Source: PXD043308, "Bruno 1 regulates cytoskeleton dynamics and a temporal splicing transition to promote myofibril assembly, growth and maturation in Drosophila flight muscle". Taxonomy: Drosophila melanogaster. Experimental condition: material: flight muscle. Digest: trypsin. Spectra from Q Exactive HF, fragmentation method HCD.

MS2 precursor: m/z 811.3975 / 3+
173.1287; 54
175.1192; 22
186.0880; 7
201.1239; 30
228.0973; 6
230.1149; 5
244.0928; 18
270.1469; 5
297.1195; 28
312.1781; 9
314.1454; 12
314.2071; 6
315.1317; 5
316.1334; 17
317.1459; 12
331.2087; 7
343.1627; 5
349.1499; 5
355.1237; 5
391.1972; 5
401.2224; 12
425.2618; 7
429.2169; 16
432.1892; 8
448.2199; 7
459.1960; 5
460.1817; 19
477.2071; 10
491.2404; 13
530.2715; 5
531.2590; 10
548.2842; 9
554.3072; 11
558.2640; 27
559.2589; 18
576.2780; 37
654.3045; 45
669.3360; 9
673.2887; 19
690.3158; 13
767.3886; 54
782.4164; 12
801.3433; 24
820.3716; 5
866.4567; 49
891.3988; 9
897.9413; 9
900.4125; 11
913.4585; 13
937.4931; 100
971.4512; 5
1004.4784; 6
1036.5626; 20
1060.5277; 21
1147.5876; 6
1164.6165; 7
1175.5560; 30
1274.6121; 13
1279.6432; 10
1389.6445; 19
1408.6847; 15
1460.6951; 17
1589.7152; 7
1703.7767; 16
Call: SIISSAAVNEADVDFMLDEIHR
Est. probability: 0.99
PTMs: none; Elemental formula: C104H166N28O37S; Error: +0.7 ppm; Matched intensity: 34%; Bonds covered: 16 of 21; Species: Drosophila melanogaster
Peak assignments:
a2	173.13
y1	175.12
b2	201.12
int(SAA)	230.11
int(NEA-H2O)	297.12
y2	312.18
b3	314.21
int(NEA)	315.13
int(SSAA)	317.15
int(VNE)	343.16
y3	425.26
y7-H2O^2	448.22
y4	554.31
y5	669.34
y6	782.42
y7	913.46
y8	1060.53
y9	1175.56
y10	1274.61
y11	1389.64
y12	1460.70
y13	1589.72
y14	1703.78